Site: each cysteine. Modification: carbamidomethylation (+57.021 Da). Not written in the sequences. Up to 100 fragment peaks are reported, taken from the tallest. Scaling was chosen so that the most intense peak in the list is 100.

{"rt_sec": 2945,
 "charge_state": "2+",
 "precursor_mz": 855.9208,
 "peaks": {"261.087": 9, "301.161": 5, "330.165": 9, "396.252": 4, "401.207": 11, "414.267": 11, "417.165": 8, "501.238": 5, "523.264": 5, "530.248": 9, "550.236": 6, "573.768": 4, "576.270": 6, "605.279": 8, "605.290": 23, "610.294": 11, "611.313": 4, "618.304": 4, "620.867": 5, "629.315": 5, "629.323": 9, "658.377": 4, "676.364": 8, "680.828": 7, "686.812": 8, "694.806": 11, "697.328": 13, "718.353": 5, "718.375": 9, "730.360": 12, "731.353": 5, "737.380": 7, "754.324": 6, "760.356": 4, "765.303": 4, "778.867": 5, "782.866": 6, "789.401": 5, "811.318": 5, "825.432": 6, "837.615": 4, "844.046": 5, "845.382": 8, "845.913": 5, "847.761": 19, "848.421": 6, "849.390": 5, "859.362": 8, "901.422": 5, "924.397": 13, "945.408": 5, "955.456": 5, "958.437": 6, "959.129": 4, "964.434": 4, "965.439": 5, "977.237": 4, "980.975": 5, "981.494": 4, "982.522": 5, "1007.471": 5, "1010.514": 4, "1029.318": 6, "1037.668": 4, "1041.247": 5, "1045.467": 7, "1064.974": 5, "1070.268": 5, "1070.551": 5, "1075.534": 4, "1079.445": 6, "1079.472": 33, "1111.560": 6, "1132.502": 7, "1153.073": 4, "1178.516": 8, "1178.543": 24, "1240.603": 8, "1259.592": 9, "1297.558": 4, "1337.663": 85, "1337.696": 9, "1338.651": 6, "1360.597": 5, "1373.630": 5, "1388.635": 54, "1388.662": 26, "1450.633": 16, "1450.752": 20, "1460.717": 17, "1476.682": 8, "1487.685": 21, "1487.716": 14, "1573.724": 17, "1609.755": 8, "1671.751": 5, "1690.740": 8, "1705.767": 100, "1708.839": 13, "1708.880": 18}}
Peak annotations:
414.267: y4+
982.522: y8+
1111.560: y9+ +E
1240.603: y10+ +E
1337.663: y11+ +P
1450.752: y12+ +I
261.087: b2+ +ME
1297.558: b10+
Proposed sequence: MEIPEEEYYLPIGK
P(correct): 90%
Could also be: none
Monoisotopic mass: 1709.8222 Da
Precursor error: +2.8 ppm
Share of listed intensity explained: 14%
Backbone bonds with an ion: 6 of 13
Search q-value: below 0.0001
Taxon: Chryseobacterium nematophagum
Probable second peptide in the scan: GSLGGGFSSGGFSGGSFSR/2 at m/z 854.39, with y6+ 610.294, y10+ 958.437, y11+ 1045.467, y12+ 1132.502, y16+ 1450.633

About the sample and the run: Derived from Chryseobacterium nematophagum. Conditions of this sample: material: culture supernatant (secreted proteins); genotype: wild type; time: overnight culture; extract: TCA precipitation. The digesting enzyme was trypsin. The instrument used was timsTOF HT.